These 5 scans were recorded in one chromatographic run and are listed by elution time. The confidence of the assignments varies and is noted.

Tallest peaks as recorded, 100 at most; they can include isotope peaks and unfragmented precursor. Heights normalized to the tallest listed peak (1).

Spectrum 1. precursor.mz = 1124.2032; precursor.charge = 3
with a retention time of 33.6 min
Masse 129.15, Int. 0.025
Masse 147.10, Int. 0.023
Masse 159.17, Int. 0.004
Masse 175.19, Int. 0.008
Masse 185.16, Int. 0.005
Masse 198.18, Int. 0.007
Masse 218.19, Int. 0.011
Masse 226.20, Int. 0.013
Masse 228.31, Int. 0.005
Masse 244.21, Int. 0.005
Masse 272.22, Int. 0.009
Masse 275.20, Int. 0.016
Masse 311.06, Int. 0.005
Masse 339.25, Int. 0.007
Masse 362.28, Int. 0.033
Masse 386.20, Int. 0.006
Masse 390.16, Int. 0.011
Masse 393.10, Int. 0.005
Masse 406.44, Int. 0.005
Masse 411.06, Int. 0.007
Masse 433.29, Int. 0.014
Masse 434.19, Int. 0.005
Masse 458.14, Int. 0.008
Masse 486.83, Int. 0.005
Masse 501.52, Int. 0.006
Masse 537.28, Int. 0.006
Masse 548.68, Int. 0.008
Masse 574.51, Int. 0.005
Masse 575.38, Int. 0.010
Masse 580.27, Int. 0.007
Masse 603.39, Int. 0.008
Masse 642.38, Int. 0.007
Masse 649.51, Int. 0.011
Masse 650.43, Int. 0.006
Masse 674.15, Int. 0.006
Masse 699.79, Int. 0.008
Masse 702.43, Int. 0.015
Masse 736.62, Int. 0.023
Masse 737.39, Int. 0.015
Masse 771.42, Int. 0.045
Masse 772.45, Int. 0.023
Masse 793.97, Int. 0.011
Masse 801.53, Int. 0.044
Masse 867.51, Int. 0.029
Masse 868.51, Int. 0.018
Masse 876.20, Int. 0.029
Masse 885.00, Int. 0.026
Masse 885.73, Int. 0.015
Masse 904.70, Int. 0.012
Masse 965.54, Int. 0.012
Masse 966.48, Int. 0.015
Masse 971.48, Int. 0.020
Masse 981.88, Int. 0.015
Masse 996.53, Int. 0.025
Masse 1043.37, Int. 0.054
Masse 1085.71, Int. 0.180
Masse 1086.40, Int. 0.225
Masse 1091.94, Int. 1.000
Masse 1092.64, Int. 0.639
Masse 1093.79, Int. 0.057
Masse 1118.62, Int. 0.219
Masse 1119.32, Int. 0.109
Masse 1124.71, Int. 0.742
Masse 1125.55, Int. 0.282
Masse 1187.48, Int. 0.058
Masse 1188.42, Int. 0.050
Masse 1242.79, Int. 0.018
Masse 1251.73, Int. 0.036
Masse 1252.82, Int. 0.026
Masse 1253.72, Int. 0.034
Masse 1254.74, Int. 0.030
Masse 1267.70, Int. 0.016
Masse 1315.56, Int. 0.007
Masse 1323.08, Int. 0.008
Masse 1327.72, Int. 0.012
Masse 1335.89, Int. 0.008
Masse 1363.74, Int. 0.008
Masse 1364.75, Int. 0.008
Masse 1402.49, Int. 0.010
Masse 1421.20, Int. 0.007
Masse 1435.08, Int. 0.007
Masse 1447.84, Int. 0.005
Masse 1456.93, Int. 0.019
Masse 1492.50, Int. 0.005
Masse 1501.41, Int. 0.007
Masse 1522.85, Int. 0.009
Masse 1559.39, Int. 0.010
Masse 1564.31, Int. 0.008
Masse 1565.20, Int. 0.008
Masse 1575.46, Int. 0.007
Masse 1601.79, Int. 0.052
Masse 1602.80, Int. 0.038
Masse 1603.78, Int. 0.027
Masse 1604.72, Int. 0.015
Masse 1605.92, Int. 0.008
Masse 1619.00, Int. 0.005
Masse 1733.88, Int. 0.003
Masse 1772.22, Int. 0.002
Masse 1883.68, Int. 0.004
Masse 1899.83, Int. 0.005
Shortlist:
- EGSGGPQESSRDKRPLSGPDVGT(ph)PQPAGLASGAK 35%
- EGSGGPQESSRDKRPLS(ph)GPDVGTPQPAGLASGAK 25%
- EGS(ph)GGPQESSRDKRPLSGPDVGTPQPAGLASGAK 5%
- EGSGGPQESS(ph)RDKRPLSGPDVGTPQPAGLASGAK 5%
Explained peaks, taking the likeliest candidate:
1091.94,precursor-H3PO4+++
1092.64,y22++
1118.62,precursor-H2O+++
1187.48,b12
1188.42,b12 isotope
771.42,y9
1251.73,b25-H3PO4++
362.28,y4
876.20,b17-H2O++
885.00,b17++
996.53,y11
129.15,y1-H2O
147.10,y1
736.62,b14++
772.45,y9 isotope
971.48,b30-H3PO4+++

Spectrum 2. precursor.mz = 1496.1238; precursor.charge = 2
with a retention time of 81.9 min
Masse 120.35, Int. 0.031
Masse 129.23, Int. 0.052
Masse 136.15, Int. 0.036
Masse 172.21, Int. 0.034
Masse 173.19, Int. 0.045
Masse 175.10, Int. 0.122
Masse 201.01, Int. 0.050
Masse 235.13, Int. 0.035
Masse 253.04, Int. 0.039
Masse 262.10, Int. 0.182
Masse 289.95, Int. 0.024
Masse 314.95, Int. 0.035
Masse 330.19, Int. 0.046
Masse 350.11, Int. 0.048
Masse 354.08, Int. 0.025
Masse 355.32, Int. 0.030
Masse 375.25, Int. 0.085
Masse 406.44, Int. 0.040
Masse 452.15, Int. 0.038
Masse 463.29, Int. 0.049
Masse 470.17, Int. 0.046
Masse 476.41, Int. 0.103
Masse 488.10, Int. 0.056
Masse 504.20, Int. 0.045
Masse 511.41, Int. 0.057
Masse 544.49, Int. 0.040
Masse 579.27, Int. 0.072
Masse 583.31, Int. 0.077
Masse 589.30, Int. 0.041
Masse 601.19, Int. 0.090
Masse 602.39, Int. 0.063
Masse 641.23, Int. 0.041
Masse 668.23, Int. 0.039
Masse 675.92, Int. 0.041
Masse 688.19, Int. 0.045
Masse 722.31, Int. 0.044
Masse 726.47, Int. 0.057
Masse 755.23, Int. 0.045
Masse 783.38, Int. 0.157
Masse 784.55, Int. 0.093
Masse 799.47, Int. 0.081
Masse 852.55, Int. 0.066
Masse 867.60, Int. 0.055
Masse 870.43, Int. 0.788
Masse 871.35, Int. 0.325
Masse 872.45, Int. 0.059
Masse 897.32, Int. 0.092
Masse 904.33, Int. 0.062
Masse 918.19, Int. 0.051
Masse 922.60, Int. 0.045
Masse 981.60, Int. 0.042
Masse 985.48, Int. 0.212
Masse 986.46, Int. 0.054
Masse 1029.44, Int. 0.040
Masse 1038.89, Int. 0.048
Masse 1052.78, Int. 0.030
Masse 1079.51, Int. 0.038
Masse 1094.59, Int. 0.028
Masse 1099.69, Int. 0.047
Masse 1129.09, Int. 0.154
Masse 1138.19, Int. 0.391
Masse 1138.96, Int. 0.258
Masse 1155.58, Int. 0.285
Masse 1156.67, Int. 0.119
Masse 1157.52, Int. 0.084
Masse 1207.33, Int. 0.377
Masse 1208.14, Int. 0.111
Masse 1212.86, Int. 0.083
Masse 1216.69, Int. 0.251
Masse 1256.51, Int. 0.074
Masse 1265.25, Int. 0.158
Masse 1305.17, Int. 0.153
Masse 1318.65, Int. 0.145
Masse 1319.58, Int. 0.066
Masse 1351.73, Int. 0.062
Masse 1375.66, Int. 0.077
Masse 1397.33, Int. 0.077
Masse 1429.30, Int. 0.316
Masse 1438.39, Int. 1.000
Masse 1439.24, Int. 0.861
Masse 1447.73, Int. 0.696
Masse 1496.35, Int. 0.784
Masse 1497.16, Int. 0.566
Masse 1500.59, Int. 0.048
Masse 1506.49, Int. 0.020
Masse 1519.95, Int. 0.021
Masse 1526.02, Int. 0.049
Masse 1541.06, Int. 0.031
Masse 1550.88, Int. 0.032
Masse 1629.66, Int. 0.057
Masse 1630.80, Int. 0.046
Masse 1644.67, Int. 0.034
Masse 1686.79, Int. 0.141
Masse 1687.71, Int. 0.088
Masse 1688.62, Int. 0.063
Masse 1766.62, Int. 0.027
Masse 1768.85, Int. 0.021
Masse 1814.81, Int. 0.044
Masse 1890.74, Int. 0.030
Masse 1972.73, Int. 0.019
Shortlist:
- LSFDSS[+79.9663]PTSSTDGHSSYGLDSGFCTISR 50%
- LSFDS[+79.9663]SPTSSTDGHSSYGLDSGFCTISR 15%
- LSFDSSPTSSTDGHSS[+79.9663]YGLDSGFCTISR 10%
- LSFDSSPTSS[+79.9663]TDGHSSYGLDSGFCTISR 5%
Explained peaks, taking the likeliest candidate:
870.43,y8
1138.19,y22++
1207.33,b23++
871.35,y8 isotope
1155.58,y11
985.48,y9
262.10,y2
1265.25,y24++
783.38,y7
1129.09,y22-H2O++
1318.65,y12
1686.79,y16
175.10,y1
1156.67,y11 isotope
476.41,y4
784.55,y7 isotope
897.32,b8-H2O
1687.71,y16 isotope
375.25,y3
579.27,y5
1319.58,y12 isotope
904.33,b9-H3PO4
1629.66,y15
726.47,y6
986.46,y9 isotope
201.01,b2
463.29,b4
330.19,b3-H2O
1630.80,y15 isotope
173.19,a2
136.15,immonium Y
1972.73,y19-NH3

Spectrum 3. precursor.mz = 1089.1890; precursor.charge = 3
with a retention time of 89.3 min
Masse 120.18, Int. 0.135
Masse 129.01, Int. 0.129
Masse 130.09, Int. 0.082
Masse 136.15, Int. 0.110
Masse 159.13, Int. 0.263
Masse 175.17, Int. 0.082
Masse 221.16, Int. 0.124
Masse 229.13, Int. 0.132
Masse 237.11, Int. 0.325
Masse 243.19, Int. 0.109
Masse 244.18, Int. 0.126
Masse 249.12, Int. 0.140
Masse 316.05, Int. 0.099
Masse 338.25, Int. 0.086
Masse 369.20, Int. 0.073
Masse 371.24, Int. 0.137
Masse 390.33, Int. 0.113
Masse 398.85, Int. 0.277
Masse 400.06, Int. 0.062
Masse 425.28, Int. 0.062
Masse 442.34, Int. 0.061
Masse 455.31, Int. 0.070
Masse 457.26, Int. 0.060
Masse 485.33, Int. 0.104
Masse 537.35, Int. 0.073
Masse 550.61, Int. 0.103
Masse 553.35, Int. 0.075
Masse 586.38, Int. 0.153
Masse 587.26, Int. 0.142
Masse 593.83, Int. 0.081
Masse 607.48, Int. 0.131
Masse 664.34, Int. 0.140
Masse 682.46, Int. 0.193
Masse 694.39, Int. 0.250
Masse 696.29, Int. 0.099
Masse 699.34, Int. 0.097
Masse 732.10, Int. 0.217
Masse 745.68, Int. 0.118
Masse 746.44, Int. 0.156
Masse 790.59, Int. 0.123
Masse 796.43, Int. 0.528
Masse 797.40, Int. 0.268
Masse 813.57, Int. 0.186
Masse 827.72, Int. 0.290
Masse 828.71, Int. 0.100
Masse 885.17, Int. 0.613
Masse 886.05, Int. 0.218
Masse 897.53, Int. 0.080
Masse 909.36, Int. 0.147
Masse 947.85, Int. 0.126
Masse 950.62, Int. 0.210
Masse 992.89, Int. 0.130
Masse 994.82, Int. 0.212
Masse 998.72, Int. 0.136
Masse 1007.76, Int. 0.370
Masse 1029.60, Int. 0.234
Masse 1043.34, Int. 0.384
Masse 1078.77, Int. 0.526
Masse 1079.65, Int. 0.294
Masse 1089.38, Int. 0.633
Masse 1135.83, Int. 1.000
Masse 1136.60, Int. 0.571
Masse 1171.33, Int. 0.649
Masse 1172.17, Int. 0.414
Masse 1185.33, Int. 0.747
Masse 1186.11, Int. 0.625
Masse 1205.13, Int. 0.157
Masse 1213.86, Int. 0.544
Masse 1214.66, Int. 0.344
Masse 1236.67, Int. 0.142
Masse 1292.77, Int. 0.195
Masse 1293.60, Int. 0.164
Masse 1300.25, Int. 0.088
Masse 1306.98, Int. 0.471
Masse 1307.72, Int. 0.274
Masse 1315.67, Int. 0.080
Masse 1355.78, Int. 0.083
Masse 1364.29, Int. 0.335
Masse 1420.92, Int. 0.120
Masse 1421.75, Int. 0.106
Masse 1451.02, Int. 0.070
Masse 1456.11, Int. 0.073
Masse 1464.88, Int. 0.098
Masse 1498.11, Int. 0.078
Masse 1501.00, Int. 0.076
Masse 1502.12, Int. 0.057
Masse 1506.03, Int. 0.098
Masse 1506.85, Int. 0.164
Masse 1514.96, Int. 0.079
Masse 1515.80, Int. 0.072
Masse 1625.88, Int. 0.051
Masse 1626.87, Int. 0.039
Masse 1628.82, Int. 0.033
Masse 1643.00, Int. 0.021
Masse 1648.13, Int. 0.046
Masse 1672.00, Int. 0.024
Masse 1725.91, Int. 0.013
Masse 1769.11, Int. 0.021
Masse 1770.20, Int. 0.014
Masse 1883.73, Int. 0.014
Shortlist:
- LRISPDRVYINYYDMNAANVGWN(deam)NSTFA 35%
- LRISPDRVYINYYDMN(deam)AANVGWNNSTFA 25%
- LRISPDRVYINYYDMNAAN(deam)VGWNNSTFA 15%
- LRISPDRVYINYYDMNAANVGWNN(deam)STFA 5%
Explained peaks, taking the likeliest candidate:
1135.83,b19++
1185.33,b20++
885.17,b14++
1213.86,b21++ or b10
1078.77,b18++
1306.98,b22++
1043.34,b17++
1007.76,b16++
1364.29,b23++
237.11,y2
827.72,b13++
159.13,immonium W
950.62,b15++
1292.77,y22++
682.46,b6
664.34,b6-H2O or b11++
998.72,b16-H2O++
120.18,immonium F
607.48,b10++
947.85,b24+++
790.59,b20+++
136.15,immonium Y
1464.88,b25++
338.25,y3
897.53,y8
425.28,y4
442.34,a4
1625.88,a13
1769.11,b14
1770.20,b14 isotope

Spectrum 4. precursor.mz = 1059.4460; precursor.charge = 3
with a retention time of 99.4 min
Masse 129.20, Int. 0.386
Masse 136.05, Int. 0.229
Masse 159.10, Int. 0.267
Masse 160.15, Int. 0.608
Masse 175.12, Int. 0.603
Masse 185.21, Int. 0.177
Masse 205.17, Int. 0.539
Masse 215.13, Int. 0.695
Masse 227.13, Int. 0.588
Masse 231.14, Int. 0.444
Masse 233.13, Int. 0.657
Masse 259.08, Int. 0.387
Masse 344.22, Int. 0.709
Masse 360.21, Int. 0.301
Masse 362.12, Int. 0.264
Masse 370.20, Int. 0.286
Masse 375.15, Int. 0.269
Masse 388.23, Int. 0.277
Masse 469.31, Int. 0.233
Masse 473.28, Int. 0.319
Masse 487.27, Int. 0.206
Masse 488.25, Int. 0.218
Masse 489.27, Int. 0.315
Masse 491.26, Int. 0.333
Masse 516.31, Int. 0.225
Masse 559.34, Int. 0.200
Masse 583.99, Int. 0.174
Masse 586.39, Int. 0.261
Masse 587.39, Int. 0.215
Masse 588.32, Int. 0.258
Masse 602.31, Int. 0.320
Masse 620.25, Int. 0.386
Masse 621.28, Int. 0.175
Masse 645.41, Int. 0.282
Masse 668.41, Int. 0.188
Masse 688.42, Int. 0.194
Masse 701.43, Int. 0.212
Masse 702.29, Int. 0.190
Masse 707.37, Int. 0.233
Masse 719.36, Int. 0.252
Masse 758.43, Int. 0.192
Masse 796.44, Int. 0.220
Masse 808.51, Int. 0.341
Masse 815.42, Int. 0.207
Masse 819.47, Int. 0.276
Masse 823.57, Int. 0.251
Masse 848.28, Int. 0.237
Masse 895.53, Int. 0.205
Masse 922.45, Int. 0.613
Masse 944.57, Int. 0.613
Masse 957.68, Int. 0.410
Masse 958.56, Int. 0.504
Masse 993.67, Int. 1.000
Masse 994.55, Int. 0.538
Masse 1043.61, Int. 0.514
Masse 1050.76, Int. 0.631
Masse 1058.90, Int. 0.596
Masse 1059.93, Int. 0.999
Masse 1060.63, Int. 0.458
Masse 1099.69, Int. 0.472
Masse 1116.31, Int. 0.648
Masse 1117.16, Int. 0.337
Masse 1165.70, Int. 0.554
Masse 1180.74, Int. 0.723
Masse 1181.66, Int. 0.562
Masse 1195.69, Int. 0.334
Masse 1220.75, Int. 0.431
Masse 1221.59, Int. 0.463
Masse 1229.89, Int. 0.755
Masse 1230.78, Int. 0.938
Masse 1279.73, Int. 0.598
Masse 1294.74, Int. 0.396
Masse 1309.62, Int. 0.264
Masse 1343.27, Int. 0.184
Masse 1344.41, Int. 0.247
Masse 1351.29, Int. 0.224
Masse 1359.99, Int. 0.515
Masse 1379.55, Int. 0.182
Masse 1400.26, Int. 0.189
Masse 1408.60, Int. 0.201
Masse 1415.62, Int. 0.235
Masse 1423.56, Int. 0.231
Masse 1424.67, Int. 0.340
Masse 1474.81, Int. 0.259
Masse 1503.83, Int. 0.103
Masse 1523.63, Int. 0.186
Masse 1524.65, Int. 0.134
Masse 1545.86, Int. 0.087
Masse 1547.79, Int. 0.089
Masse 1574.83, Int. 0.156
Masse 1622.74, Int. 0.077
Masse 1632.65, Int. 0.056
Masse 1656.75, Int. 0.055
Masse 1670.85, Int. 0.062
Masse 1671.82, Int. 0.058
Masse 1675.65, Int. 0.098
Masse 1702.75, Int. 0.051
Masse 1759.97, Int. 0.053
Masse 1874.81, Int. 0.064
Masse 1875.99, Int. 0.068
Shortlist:
- MTEEEVEMLVAGHEDS[+79.9663]NGCINYEELVR 85%
Explained peaks:
993.67,y17++
1229.89,y21++
1180.74,y21-H3PO4++
215.13,b2-H2O
233.13,b2
1116.31,y20-H3PO4++
1050.76,y19-H3PO4++
944.57,y17-H3PO4++
922.45,y7
175.12,y1
205.17,a2
1099.69,y19++
957.68,y16++
1294.74,y23-H3PO4++
620.25,b5
808.51,y6
1195.69,y10
491.26,b4
370.20,y3-NH3
645.41,y5
362.12,b3
1309.62,y11
719.36,b6
848.28,b7
1423.56,y25-H3PO4++
136.05,immonium Y
516.31,y4
796.44,y13++
701.43,b6-H2O
1523.63,y26++
621.28,b5 isotope
1622.74,y14-H3PO4
1759.97,y15-H3PO4
1702.75,y14-H2O

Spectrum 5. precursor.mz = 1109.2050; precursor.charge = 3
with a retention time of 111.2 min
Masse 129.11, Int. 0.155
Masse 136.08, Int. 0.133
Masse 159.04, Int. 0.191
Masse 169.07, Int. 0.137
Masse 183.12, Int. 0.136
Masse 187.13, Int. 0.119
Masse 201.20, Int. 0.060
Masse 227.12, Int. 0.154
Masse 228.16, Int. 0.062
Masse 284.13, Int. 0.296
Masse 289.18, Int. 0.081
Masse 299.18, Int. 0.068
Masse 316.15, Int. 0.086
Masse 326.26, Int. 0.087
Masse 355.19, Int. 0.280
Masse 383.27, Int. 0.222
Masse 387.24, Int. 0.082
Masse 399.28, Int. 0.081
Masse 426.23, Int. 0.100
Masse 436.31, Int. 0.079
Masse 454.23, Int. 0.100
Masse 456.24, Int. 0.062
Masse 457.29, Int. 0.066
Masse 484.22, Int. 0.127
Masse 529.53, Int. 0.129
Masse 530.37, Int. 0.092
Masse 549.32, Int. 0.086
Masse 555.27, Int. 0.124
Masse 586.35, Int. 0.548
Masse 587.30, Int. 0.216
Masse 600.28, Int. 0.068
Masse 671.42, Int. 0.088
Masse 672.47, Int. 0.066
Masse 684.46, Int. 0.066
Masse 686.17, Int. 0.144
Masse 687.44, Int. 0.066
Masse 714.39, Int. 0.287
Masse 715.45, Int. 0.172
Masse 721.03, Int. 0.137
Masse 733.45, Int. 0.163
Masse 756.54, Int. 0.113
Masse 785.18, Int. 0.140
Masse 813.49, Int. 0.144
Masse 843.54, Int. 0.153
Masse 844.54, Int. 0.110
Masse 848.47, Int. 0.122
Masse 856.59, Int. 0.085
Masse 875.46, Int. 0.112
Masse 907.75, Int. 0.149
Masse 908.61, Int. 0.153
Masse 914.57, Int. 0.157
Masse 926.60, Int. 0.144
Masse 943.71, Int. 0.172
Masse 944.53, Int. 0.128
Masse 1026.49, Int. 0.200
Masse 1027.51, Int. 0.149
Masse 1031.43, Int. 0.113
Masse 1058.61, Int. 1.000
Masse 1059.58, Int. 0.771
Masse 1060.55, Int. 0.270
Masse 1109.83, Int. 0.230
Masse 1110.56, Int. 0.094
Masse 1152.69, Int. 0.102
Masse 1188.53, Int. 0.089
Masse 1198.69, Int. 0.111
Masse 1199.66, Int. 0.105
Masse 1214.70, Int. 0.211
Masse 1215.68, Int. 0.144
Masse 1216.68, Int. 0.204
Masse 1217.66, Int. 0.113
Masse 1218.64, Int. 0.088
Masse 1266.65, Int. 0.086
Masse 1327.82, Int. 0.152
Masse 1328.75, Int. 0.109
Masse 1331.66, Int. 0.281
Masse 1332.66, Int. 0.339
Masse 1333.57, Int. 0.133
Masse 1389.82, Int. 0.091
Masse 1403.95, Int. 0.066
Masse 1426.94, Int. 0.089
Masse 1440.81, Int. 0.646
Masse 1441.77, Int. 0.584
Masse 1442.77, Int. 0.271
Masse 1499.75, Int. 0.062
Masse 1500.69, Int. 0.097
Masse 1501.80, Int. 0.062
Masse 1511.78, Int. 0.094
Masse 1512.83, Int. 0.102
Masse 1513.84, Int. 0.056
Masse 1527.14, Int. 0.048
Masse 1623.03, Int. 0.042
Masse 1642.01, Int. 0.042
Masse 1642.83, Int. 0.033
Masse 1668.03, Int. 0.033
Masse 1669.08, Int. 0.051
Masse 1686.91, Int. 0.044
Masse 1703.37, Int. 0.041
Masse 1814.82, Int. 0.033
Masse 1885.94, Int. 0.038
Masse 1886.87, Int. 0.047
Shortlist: no peptide assigned

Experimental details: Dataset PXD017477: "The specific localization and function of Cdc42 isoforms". Sample species: Homo sapiens. Conditions of this sample: strain: HEK; material: cell lysate; extract: GFP-Trap immunoprecipitation, on-bead trypsin/LysC digest; time: 2 days after transfection. The sample was digested using trypsin. Fragment spectra were generated by HCD and measured on Orbitrap Fusion. The fragment scans are low resolution (about ±0.5 m/z).